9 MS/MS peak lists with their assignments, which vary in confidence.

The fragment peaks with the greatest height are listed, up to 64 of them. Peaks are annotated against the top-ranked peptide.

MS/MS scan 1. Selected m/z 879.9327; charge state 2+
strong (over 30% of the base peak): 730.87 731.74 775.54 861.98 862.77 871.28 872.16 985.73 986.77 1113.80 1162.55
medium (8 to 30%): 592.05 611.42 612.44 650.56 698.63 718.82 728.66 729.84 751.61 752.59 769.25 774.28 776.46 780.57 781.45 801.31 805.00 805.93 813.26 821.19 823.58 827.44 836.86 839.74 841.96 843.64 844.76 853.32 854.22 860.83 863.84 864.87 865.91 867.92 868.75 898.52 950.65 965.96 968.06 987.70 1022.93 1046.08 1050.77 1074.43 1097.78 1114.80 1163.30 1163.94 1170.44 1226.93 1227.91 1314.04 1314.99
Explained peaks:
- 650.56: y5
- 751.61: y6
- 752.59: y6 isotope
- 843.64: b8-H2O
- 871.28: precursor-H2O++
- 898.52: y7
- 985.73: y8
- 986.77: y8 isotope
- 1113.80: y9
- 1114.80: y9 isotope
- 1226.93: y10
- 1314.04: y11
- 1314.99: y11 isotope
Peptide call: QSTESIQSFTNEFLK (confidence 0.99)
Calculated mass: 1757.8472 Da

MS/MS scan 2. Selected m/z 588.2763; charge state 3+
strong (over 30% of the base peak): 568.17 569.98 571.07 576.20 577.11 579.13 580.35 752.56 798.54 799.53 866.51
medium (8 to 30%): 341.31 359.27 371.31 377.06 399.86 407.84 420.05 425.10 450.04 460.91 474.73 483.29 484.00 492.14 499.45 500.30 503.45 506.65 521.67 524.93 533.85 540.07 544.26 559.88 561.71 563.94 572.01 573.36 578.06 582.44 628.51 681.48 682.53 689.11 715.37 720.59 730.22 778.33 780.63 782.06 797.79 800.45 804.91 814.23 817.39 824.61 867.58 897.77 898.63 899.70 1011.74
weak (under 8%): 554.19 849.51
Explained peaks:
- 341.31: b6++
- 377.06: b7++
- 399.86: y8++ or y12+++
- 483.29: b9++
- 499.45: y5
- 506.65: y10++
- 568.17: b11++
- 628.51: y6
- 681.48: b6
- 720.59: y14++
- 730.22: b14++
- 752.56: b7
- 778.33: y15++
- 780.63: b15++
- 798.54: y8
- 799.53: y8 isotope
- 849.51: b8-NH3
- 866.51: b8
- 867.58: b8 isotope
- 1011.74: y10
Peptide call: HADENNANVGIEGHTGK (confidence 0.99)
Calculated mass: 1761.8030 Da

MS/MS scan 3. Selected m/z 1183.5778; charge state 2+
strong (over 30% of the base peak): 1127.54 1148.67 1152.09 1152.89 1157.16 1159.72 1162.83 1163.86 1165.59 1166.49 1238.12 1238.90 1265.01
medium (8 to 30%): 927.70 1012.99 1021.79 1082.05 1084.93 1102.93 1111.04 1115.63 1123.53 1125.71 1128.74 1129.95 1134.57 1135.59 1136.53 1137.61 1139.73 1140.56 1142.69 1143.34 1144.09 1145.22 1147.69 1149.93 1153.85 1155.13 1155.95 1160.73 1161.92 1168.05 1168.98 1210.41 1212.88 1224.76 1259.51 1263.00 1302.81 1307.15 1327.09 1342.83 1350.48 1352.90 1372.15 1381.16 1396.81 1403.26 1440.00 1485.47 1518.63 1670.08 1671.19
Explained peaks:
- 1137.61: b11-H2O
- 1518.63: b14
Peptide call: LPSGQTIDDLDM[Oxidation]SESFGLTVPK (confidence 0.90)
Calculated mass: 2365.1359 Da

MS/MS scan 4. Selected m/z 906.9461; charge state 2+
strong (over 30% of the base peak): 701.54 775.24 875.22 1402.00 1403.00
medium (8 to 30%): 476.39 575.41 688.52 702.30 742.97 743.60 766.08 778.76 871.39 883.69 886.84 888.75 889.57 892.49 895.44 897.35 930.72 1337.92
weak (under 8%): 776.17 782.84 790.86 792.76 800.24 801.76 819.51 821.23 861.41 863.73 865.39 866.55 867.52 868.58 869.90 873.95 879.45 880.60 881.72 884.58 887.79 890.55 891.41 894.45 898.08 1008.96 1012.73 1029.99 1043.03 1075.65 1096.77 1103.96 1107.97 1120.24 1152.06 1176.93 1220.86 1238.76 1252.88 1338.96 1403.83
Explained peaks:
- 476.39: y4
- 575.41: y5
- 688.52: y6
- 701.54: y12++
- 766.08: y13-H2O++
- 775.24: y13++
- 801.76: y7
- 866.55: b7-NH3
- 867.52: b7-NH3 isotope
- 883.69: b7
- 884.58: b7 isotope
- 930.72: y8
- 1029.99: y9
- 1176.93: y10
- 1220.86: b10-H2O
- 1238.76: b10
- 1337.92: b11
- 1338.96: b11 isotope
- 1402.00: y12
- 1403.00: y12 isotope
Peptide call: TYM[Oxidation]PQM[Oxidation]VELLVDSVR (confidence 0.99)
Calculated mass: 1811.8798 Da

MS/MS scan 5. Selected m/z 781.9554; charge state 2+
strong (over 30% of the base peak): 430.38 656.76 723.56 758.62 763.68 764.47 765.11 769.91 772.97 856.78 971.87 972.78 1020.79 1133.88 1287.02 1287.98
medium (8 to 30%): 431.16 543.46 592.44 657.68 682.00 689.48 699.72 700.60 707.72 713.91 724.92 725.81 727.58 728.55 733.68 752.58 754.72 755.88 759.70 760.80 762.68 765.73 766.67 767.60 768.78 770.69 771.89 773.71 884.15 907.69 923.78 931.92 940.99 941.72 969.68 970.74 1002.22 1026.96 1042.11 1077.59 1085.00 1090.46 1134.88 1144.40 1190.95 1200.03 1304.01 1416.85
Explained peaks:
- 430.38: y4
- 592.44: b5
- 656.76: y6
- 657.68: y6 isotope
- 689.48: b6-H2O
- 769.91: y7
- 772.97: precursor-H2O++
- 856.78: y8
- 907.69: b8
- 971.87: y9
- 972.78: y9 isotope
- 1020.79: b9
- 1085.00: y10
- 1133.88: b10
- 1134.88: b10 isotope
- 1190.95: b11
- 1200.03: y11
- 1287.02: y12
- 1287.98: y12 isotope
- 1304.01: b12
Peptide call: LYSDLDSLLLGLIK (confidence 0.99)
Calculated mass: 1561.8967 Da

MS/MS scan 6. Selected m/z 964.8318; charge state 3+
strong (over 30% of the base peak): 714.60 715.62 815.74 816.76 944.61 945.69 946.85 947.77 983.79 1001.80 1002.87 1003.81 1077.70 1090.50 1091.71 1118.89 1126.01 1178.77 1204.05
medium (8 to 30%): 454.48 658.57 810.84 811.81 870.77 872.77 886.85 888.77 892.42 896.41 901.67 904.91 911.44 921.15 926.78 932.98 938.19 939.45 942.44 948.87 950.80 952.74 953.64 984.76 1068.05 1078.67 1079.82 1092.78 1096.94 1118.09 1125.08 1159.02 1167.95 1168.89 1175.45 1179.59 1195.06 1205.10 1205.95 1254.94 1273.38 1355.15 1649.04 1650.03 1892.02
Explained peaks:
- 454.48: y4
- 658.57: b7
- 714.60: y6
- 715.62: y6 isotope
- 815.74: y7
- 816.76: y7 isotope
- 888.77: b9
- 901.67: b16++
- 944.61: y8
- 945.69: y8 isotope
- 946.85: y15++
- 983.79: b10-H2O
- 984.76: b10-H2O isotope
- 1001.80: b10
- 1090.50: b19++
- 1091.71: y9
- 1092.78: y9 isotope
- 1118.09: y18++
- 1167.95: y19++
- 1892.02: y15
Peptide call: FALGVAVETLPFYTEYFETPYPLPK (confidence 0.90)
Calculated mass: 2891.4673 Da

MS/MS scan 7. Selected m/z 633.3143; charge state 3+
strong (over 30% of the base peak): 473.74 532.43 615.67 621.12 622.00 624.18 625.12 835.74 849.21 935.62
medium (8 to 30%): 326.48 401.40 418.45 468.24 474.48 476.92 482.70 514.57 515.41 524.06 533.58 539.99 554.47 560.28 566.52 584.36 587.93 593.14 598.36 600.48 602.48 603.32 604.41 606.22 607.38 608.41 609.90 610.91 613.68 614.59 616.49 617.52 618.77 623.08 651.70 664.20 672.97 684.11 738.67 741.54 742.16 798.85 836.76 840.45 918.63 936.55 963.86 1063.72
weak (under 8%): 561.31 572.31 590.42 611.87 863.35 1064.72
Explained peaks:
- 401.40: y3
- 482.70: y8++
- 514.57: y4
- 532.43: b9++
- 539.99: y9++
- 554.47: b5
- 608.41: y10++
- 615.67: b11-H2O++
- 624.18: b11++
- 651.70: y5
- 672.97: y11++
- 738.67: y6
- 741.54: y12++
- 798.85: y13++
- 835.74: y7
- 836.76: y7 isotope
- 849.21: y14++
- 935.62: b8
- 936.55: b8 isotope
- 963.86: y8
- 1063.72: b9
- 1064.72: b9 isotope
Peptide call: SNTNHEHDQPSHLLLR (confidence 0.99)
Calculated mass: 1896.9191 Da

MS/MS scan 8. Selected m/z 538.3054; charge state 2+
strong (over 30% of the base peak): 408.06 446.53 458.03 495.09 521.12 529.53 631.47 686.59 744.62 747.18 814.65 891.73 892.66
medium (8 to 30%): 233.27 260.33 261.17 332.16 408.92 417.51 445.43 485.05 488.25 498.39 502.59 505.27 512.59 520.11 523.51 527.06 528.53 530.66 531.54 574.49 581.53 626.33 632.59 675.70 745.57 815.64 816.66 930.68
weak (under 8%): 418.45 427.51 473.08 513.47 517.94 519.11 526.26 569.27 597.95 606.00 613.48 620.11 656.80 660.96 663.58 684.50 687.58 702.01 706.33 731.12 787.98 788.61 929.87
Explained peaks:
- 260.33: y2
- 332.16: b3
- 427.51: b4-H2O
- 445.43: b4
- 446.53: y7++
- 495.09: y8++
- 502.59: y4
- 529.53: precursor-H2O++
- 574.49: b5
- 613.48: y5-H2O
- 631.47: y5
- 632.59: y5 isotope
- 744.62: y6
- 745.57: y6 isotope
- 788.61: a7
- 891.73: y7
- 892.66: y7 isotope
Peptide call: SPFIEELLK (confidence 0.99)
Calculated mass: 1074.5961 Da

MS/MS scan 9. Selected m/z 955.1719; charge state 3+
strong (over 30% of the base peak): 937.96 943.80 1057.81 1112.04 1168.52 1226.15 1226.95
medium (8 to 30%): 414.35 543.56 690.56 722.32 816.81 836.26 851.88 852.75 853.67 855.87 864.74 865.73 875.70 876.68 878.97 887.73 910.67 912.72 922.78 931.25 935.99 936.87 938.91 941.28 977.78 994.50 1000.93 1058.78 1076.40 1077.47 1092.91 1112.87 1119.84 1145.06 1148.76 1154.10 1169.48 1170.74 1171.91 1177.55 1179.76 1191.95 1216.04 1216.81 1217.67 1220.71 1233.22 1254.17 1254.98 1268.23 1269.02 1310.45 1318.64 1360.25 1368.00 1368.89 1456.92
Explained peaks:
- 414.35: b4
- 887.73: b17++
- 943.80: b18++ or y17++
- 977.78: y9
- 1000.93: y18++ or b19++
- 1168.52: b22++
- 1177.55: y22++
- 1220.71: y11-NH3
- 1226.15: y23++
Peptide call: AENVPPANAIFDESGNFLLYATLLGVK (confidence 0.60) or other (confidence 0.40)

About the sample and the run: Taxon: Selaginella moellendorffii. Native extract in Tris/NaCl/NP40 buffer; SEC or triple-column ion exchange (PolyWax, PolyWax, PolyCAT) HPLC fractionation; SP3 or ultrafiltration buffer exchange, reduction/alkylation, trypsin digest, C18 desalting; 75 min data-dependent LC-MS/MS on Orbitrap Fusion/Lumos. The protein sample was treated with trypsin for digestion. Instrument = Orbitrap Fusion Lumos. Expect fragment mass errors of up to 0.5 m/z.